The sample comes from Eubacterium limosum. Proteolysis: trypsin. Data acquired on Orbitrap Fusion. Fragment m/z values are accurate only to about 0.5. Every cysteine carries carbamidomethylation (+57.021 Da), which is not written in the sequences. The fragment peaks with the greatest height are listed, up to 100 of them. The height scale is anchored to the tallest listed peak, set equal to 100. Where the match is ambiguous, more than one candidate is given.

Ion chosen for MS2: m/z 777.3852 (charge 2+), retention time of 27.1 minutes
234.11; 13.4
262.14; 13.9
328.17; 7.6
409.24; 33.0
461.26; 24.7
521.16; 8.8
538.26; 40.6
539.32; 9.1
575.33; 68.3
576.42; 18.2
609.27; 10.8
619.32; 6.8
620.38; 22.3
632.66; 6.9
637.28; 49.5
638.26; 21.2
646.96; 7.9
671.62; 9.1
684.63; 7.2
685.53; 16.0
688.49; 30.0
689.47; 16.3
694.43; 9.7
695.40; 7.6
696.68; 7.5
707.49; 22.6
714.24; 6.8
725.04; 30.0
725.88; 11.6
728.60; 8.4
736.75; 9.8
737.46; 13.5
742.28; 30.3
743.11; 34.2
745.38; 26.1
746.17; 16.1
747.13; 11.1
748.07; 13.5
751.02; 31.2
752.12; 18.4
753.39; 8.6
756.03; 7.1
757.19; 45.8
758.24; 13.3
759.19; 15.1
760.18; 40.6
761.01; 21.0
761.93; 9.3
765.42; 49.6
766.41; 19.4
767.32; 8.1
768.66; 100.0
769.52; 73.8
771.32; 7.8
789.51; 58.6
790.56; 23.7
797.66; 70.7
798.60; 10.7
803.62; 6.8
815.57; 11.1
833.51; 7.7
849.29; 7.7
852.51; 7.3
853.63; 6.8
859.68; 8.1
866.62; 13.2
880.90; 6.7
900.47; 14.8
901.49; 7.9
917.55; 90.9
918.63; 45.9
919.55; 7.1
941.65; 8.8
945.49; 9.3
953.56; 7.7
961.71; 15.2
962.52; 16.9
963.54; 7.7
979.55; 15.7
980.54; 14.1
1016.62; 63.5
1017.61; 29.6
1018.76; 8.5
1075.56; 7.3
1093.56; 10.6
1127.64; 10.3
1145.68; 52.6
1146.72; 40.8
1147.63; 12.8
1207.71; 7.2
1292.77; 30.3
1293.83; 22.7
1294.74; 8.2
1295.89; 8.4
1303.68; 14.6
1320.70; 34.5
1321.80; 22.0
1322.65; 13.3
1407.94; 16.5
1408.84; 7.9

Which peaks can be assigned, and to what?
461.26: y4, 575.33: y5, 688.49: y6, 789.51: y7, 917.55: y8, 1016.62: y9, 1145.68: y10, 1292.77: y11, 646.96: y11++, 262.14: b2, 409.24: b3, 538.26: b4, 637.28: b5, 765.42: b6, 979.55: b8, 1093.56: b9, 1207.71: b10, 1320.70: b11, 1127.64: y10-H2O, 521.16: b4-NH3, 619.32: b5-H2O, 620.38: b5-NH3, 849.29: b7-NH3, 962.52: b8-NH3, 1075.56: b9-H2O, 1303.68: b11-NH3, 609.27: a5, 234.11: a2 or y2, 768.66: p-H2O++, 539.32: b4 M+1, 576.42: y5 M+1, 638.26: b5 M+1, 689.47: y6 M+1, 766.41: b6 M+1, 790.56: y7 M+1, 918.63: y8 M+1, 963.54: b8-NH3 M+1, 1017.61: y9 M+1, 1146.72: y10 M+1, 1293.83: y11 M+1, 1321.80: b11 M+1

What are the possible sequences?
M[+15.9949]NFEVQTLNNISK
Certainty: very strong

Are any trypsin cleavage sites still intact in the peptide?
Count: 0.

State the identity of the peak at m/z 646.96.
The ion at m/z 646.96 is y11++, corresponding to the last 11 residues (FEVQTLNNISK), charge 2+.